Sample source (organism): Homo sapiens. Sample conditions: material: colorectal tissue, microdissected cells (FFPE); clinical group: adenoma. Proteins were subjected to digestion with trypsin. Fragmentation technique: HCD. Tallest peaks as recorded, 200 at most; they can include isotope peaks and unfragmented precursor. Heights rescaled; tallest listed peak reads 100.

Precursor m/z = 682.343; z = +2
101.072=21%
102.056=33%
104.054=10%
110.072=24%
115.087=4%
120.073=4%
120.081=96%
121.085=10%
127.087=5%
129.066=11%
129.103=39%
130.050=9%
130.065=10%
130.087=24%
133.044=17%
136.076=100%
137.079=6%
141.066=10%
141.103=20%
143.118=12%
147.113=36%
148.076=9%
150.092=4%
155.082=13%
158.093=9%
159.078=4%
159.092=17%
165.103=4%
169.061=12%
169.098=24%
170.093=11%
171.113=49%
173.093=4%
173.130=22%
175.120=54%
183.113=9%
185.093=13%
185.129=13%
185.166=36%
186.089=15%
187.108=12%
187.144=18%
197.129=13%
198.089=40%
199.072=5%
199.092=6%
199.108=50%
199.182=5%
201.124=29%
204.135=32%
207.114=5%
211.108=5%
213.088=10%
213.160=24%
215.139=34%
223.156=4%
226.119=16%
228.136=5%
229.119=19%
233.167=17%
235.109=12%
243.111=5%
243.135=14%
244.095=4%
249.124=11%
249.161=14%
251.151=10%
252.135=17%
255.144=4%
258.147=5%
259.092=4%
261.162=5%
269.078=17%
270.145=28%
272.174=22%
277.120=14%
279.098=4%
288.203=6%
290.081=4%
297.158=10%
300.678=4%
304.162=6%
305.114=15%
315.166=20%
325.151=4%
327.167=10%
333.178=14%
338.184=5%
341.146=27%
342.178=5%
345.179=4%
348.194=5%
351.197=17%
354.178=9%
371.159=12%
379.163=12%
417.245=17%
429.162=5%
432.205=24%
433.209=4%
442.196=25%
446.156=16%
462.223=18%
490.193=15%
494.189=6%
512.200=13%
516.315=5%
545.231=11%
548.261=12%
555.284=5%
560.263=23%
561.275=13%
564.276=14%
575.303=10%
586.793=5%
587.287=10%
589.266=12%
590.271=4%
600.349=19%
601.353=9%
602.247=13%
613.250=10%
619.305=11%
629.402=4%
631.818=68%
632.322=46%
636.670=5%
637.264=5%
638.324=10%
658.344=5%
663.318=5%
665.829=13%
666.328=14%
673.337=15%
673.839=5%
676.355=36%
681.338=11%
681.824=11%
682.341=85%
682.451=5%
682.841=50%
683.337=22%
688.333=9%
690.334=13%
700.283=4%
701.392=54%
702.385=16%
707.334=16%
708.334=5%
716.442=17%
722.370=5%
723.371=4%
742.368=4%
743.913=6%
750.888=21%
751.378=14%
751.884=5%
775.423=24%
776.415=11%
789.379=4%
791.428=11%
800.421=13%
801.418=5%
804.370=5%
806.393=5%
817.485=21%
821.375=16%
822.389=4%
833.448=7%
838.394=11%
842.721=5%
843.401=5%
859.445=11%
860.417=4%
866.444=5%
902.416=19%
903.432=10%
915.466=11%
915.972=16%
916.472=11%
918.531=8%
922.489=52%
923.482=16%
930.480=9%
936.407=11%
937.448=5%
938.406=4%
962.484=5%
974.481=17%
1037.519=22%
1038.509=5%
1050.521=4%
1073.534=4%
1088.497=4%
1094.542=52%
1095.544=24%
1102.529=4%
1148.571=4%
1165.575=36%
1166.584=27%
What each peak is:
m/z 102.056: E immonium
m/z 120.081: F immonium
m/z 121.085: F immonium iso1
m/z 129.103: y1-H2O
m/z 130.087: y1-NH3
m/z 147.113: y1
m/z 171.113: a2
m/z 187.108: y2-NH3
m/z 199.108: b2
m/z 204.135: y2
m/z 226.119: PAG internal
m/z 244.095: AGN[Deamidated] internal
m/z 252.135: b3-H2O
m/z 270.145: b3
m/z 315.166: y3-H2O
m/z 327.167: b4
m/z 333.178: y3
m/z 341.146: PAGN[Deamidated] internal
m/z 348.194: FVT internal
m/z 442.196: b5
m/z 462.223: y4
m/z 575.303: y5
m/z 587.287: PAGN[Deamidated]FV internal
m/z 589.266: b6
m/z 590.271: b6 iso1
m/z 631.818: y12++
m/z 632.322: y12++ iso1
m/z 658.344: y6-H2O
m/z 673.337: parent-H2O++
m/z 673.839: parent-H2O++ iso1
m/z 676.355: y6
m/z 682.341: parent++
m/z 682.841: parent++ iso1
m/z 683.337: parent++ iso2
m/z 688.333: b7
m/z 775.423: y7
m/z 789.379: b8
m/z 922.489: y8
m/z 1037.519: y9
m/z 1094.542: y10
m/z 1095.544: y10 iso1
m/z 1165.575: y11
m/z 1166.584: y11 iso1
Interpretation: TPAGN[Deamidated]FVTLEEGK, 0.99
Formula: C60H94N14O22; Backbone bonds with an ion: 12 of 12; Protein's organism: Homo sapiens; Order not shown by the fragments: none